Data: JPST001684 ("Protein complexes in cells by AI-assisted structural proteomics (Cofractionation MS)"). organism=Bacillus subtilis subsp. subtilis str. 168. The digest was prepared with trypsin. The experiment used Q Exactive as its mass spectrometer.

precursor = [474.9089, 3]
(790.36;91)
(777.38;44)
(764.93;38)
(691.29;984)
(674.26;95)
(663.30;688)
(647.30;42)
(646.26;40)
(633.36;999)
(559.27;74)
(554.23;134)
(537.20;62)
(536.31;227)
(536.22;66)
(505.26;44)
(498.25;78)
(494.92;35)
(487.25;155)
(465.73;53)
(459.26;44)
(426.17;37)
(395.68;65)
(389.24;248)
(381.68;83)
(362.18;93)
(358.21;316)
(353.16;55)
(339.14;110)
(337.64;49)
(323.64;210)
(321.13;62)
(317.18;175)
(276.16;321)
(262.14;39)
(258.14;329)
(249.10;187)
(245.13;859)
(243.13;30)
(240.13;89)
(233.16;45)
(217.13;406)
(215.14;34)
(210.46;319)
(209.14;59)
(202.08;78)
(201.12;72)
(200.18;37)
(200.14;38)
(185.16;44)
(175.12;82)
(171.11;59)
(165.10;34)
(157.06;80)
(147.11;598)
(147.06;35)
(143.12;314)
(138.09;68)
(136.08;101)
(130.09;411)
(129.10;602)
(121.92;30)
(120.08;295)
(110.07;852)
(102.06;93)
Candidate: SNHSQHVPFIEK (high, 99%)
Modifications: none
Molecular formula: C63H95N19O19
Mass error: -0.2 ppm
Intensity explained: 78%
Bonds covered: 10 of 11
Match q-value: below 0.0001
Precursor neutral mass: 1421.705 Da
Stretches of unproven order: S1-N2
Peak annotations:
mz,ion
102.06,E immonium
110.07,H immonium
120.08,F immonium
129.10,y1-H2O
130.09,y1-NH3
147.11,y1
202.08,b2
215.14,internal IE-CO
217.13,internal PF-CO
243.13,internal IE
245.13,internal PF
258.14,y2-H2O
276.16,y2
317.18,y5++
321.13,b3-H2O
337.64,b6-NH3++
339.14,b3
353.16,internal HSQ
358.21,internal PFI
389.24,y3
395.68,b7++
426.17,b4
487.25,internal PFIE
536.22,b5-H2O
536.31,y4
537.20,b5-NH3
554.23,b5
633.36,y5
663.30,a6
674.26,b6-NH3
691.29,b6
790.36,b7